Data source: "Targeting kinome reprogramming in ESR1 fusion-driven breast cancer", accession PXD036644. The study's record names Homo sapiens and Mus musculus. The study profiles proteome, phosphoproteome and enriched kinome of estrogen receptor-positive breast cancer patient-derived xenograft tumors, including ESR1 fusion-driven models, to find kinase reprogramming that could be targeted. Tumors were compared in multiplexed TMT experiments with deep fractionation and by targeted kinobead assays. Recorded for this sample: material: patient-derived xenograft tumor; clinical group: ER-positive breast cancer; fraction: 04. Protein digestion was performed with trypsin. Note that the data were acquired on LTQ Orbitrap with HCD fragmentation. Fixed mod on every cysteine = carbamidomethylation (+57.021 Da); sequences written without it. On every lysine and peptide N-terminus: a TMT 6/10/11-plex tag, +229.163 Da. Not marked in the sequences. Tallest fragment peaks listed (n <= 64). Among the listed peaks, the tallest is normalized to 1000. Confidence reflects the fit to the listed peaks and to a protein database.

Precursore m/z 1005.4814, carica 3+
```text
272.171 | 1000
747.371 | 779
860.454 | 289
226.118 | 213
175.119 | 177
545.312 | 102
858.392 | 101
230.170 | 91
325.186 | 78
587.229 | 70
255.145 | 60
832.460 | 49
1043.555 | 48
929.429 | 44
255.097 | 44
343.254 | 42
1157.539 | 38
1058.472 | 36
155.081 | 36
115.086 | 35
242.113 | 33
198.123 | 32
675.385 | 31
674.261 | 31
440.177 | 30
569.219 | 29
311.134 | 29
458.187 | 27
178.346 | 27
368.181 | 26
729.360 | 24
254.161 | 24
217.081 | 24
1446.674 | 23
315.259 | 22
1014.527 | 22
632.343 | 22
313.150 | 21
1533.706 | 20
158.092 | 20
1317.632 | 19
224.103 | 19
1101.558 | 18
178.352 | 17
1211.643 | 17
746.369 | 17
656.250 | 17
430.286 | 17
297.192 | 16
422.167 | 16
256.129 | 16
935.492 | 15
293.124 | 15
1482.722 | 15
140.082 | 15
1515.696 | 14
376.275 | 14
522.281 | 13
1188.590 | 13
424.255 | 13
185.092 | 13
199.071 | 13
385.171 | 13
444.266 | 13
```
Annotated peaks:
ion	m/z
y1	175.119
y2	272.171
y8	858.392
y9	929.429
y10	1058.472
y11	1157.539
b1	343.254
b2	430.286
b3	545.312
b4	632.343
b5	747.371
b6	860.454
b8	1014.527
b9	1101.558
b10	1188.590
b11	1317.632
b12	1446.674
b13	1533.706
y1-NH3	158.092
y2-H2O	254.161
y2-NH3	255.145
b5-H2O	729.360
b13-H2O	1515.696
a1	315.259
a6	832.460
int PG	155.081
int SP	185.092
int PQ-CO	198.123
int SE-H2O	199.071
int SE	217.081
int PGS-H2O	224.103
int PQ	226.118
int PGS	242.113
int PGT	256.129
int SPQ	313.150
int PQV	325.186
int PGTE	385.171
int PQVV	424.255
int PGSSE	458.187
int PGSSEE	587.229
cleaved tag	230.170
Hits:
1) LSDSDIPGSSEESPQVVEAPGTESDPR [almost certain]
Calculated mass: 3013.4203 Da
Matched intensity: 87%
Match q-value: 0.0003
Measured neutral mass: 3013.422 Da
Order not fixed by the main ion series: P7-G8, P14-V16, P20-D25